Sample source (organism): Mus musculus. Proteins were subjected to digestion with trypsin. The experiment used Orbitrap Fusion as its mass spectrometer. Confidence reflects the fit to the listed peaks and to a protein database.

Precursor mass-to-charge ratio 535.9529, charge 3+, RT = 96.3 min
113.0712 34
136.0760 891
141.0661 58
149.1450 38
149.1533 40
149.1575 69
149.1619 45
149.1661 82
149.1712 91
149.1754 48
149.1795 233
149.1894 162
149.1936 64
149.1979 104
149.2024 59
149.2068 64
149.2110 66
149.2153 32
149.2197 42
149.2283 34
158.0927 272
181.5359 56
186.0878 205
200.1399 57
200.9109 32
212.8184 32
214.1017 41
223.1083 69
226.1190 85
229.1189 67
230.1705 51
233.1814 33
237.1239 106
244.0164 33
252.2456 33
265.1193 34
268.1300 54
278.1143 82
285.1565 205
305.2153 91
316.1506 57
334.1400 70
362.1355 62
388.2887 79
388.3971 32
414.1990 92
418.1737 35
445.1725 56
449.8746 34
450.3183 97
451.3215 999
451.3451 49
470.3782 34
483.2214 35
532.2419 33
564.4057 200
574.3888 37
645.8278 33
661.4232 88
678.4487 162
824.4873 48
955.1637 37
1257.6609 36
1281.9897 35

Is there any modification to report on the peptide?
Yes: a TMTpro tag on K11.

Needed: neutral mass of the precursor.
Applying (m/z − 1.00728) × 3 yields 1604.837 Da.

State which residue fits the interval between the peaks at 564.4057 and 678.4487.
With a residue mass of 114.0429, asparagine (N) matches the gap of 114.0430.

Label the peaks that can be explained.
451.3215 -> y1 | 564.4057 -> y2 | 678.4487 -> y3 | 186.0878 -> b2 | 285.1565 -> b3 | 414.1990 -> b4 | 661.4232 -> y3-NH3 | 824.4873 -> y4-NH3 | 268.1300 -> b3-NH3 | 483.2214 -> b5-H2O | 158.0927 -> a2 | 229.1189 -> int. VE | 237.1239 -> int. YT-CO | 265.1193 -> int. YT | 278.1143 -> int. YN | 316.1506 -> int. VES | 136.0760 -> imm(Y) | 305.2153 -> tag ion

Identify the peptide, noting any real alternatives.
#1 NAVESYTYNIK[TMTpro] | 0.99

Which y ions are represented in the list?
y1, y2 and y3.